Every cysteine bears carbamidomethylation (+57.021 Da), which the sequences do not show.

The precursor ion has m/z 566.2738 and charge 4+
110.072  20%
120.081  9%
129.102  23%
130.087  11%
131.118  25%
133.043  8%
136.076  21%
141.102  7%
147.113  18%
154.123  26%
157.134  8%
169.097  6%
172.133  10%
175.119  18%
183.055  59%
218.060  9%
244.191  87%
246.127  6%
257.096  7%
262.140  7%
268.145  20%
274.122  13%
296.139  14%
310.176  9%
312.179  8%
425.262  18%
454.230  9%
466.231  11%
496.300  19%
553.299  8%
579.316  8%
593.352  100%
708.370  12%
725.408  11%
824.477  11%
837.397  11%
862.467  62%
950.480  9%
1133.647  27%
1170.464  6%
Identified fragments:
175.119,y1 +R
312.179,y2 +H
425.262,y3 +L
496.300,y4 +A
593.352,y5 +P
274.122,b2 +LC
1170.464,b11
246.127,a2
110.072,imm H
133.043,imm C(cam)
Peptide: LCGCGEADVHALASLDPALHR
Confidence in the match: fairly confident
Mods: only the fixed ones; Formula: C94H152N30O31S2; Error: -0.9 ppm; Precursor neutral mass: 2261.066 Da; Order not shown by the fragments: L1-C2, G3-A11, L12-D16

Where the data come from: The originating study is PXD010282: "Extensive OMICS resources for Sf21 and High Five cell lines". The study covers Spodoptera frugiperda and Trichoplusia ni. Peptides were generated by digestion with trypsin. These are deconvoluted peaks, so an ion of higher charge, the precursor included, can appear at its 1+ m/z.